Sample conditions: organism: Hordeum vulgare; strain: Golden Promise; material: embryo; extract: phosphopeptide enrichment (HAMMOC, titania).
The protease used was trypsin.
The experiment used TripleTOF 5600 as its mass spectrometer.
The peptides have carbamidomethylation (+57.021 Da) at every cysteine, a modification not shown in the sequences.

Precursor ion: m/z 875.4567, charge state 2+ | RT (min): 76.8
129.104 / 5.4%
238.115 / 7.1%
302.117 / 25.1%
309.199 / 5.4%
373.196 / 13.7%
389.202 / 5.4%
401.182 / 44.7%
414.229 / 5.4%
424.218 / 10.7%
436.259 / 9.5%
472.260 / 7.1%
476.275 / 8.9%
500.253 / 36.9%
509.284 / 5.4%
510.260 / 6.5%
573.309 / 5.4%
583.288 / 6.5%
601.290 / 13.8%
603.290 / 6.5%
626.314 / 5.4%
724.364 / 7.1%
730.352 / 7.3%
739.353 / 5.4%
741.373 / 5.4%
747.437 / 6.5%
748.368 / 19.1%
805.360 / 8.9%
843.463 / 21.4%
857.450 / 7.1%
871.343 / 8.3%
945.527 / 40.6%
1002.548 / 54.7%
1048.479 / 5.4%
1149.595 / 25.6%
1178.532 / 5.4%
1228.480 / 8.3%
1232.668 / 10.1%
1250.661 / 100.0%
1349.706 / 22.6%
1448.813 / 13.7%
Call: PGM(ox)VVTFGPTGLTTEVK
Assignment confidence: 90%
Modified residues: oxidation on M3 | Elemental formula: C78H128N18O25S | Mass error: -1.7 ppm | Intensity explained: 76% | Bond coverage: 8 of 16 | Measured neutral mass: 1748.899 Da | Residues the ladder does not order: P1-M3, P9-T10, G11-T13, T14-K17
Fragment annotation: 302.117 b_3+, 401.182 b_4+, 472.260 a_5+, 476.275 y_4+, 500.253 b_5+, 573.309 a_6+, 583.288 b_6-H2O+, 601.290 b_6+, 730.352 b_7-H2O+, 747.437 y_7+, 748.368 b_7+, 843.463 parent-CH4SO++, 945.527 y_9+, 1002.548 y_10+, 1149.595 y_11+, 1232.668 y_12-H2O+, 1250.661 y_12+, 1349.706 y_13+, 1448.813 y_14+